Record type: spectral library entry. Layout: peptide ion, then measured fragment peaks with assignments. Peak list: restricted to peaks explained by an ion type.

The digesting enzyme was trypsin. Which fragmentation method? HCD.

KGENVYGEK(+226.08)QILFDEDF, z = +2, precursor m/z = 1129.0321
	mz = 680.323, int = 100, ann = b10++
	mz = 1472.723, int = 100, ann = b11
	mz = 1585.811, int = 84, ann = b12
	mz = 1359.646, int = 81, ann = b10
	mz = 1231.579, int = 72, ann = b9
	mz = 691.341, int = 62, ann = b6
	mz = 360.105, int = 51, ann = int(DED)
	mz = 392.147, int = 51, ann = y3-H2O
	mz = 263.103, int = 50, ann = y2-H2O
	mz = 507.173, int = 50, ann = y4-H2O
	mz = 281.113, int = 47, ann = y2
	mz = 528.278, int = 45, ann = b5
	mz = 877.405, int = 45, ann = b8
	mz = 616.298, int = 44, ann = b9++
	mz = 736.862, int = 41, ann = b11++
	mz = 245.077, int = 36, ann = int(DE)
	mz = 376.189, int = 30, ann = int(LFD)
	mz = 669.306, int = 26, ann = int(GEK(+226.08)Q)
	mz = 672.257, int = 24, ann = y5
	mz = 1732.854, int = 23, ann = b13
	mz = 261.159, int = 23, ann = int(LF)
	mz = 166.086, int = 22, ann = y1
	mz = 483.243, int = 19, ann = int(K(+226.08)Q)
	mz = 748.364, int = 19, ann = b7
	mz = 511.250, int = 17, ann = b5-NH3
	mz = 704.309, int = 17, ann = int(YGEK(+226.08))
	mz = 410.158, int = 17, ann = y3
	mz = 500.280, int = 16, ann = a5
	mz = 233.166, int = 16, ann = int(LF-CO)
	mz = 541.243, int = 15, ann = int(GEK(+226.08))
	mz = 1455.714, int = 15, ann = b11-NH3
	mz = 1847.918, int = 15, ann = b14
	mz = 785.346, int = 14, ann = y6
	mz = 671.317, int = 14, ann = b10-H2O++
	mz = 525.183, int = 14, ann = y4
	mz = 728.361, int = 14, ann = b11-NH3++
	mz = 505.228, int = 13, ann = int(LFDE)
	mz = 793.411, int = 12, ann = b12++
	mz = 217.081, int = 11, ann = int(DE-CO)
	mz = 242.149, int = 10, ann = int(QI)
	mz = 227.175, int = 10, ann = int(IL)
	mz = 489.275, int = 10, ann = int(ILFD)
Reliability: 90%